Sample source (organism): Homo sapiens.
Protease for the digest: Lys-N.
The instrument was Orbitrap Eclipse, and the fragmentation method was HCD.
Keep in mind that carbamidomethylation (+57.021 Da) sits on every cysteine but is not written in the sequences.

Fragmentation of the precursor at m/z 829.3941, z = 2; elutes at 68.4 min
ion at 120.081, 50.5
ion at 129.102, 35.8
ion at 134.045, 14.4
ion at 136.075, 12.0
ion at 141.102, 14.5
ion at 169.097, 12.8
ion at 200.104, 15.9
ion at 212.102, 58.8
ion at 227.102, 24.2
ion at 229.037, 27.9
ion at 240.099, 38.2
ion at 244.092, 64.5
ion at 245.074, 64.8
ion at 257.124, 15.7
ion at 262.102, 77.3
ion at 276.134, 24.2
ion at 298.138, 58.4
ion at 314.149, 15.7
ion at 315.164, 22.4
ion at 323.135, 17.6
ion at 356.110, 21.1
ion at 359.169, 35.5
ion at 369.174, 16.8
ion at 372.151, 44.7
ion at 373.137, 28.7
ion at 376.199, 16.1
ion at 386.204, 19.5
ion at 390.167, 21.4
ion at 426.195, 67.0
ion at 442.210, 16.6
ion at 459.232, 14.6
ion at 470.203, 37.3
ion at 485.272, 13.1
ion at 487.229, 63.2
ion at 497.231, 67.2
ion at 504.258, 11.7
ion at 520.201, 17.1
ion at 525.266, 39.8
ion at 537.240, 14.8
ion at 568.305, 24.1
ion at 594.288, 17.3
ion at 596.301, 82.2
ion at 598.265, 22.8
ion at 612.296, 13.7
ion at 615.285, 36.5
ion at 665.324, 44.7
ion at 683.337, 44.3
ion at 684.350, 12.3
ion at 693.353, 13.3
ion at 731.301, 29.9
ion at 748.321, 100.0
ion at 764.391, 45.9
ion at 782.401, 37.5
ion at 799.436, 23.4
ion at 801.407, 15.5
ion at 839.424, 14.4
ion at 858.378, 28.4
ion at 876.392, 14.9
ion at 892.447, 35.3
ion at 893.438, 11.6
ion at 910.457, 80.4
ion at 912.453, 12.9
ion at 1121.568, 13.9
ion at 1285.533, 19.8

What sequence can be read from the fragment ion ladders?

The precursor, m/z 829.3941 with charge state 2+, has neutral mass 1656.774 Da.

Take water plus a proton (19.018) as the start and read the y series from the C-terminus:
y1 134.045: +115.027 = D
y2 262.102: +128.057 = Q
y3 390.167: +128.065 = Q
y4 537.240: +147.073 = F
y6 748.321: +211.081 = perhaps N + P (order unknown)
y7 876.392: +128.071 = Q
From the last y ion to the intact peptide (MH+): 781.39 = an unread stretch

Series: b; read from: N-terminus; start: a proton (1.007):
b2 169.097: +168.090 = perhaps A + P (order unknown)
b3 298.138: +129.041 = E
b4 369.174: +71.036 = A
b5 497.231: +128.057 = Q
b6 596.301: +99.070 = V
b7 683.337: +87.036 = S
b8 782.401: +99.064 = V
b9 910.457: +128.056 = Q
b11 1121.568: +211.111 = perhaps N + P (order unknown)

Sequence with mass gaps: [168.090 Da]EAQVSVQ[211.111 Da]FQQD.

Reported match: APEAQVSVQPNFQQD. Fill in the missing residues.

168.090 = AP (calculated 168.090)
211.111 = PN (calculated 211.096)
The peptide's calculated mass is 1656.774 Da.

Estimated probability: 99%
Peak assignments:
120.081 imm F
134.045 y1
141.102 a2
169.097 b2
200.104 internal AQ
212.102 internal PN
227.102 internal PE
244.092 y2-H2O
245.074 y2-NH3
257.124 internal QQ
262.102 y2
276.134 internal FQ
298.138 b3
315.164 internal QVS
359.169 internal PNF
369.174 b4
372.151 y3-H2O
373.137 y3-NH3
386.204 internal AQVS
390.167 y3
426.195 internal PEAQ
487.229 internal QPNF
497.231 b5
520.201 y4-NH3
525.266 internal PEAQV
537.240 y4
568.305 a6
596.301 b6
612.296 internal PEAQVS
615.285 internal PNFQQ
665.324 b7-H2O
683.337 b7
731.301 y6-NH3
748.321 y6
764.391 b8-H2O
782.401 b8
858.378 y7-H2O
876.392 y7
892.447 b9-H2O
893.438 b9-NH3
910.457 b9
1121.568 b11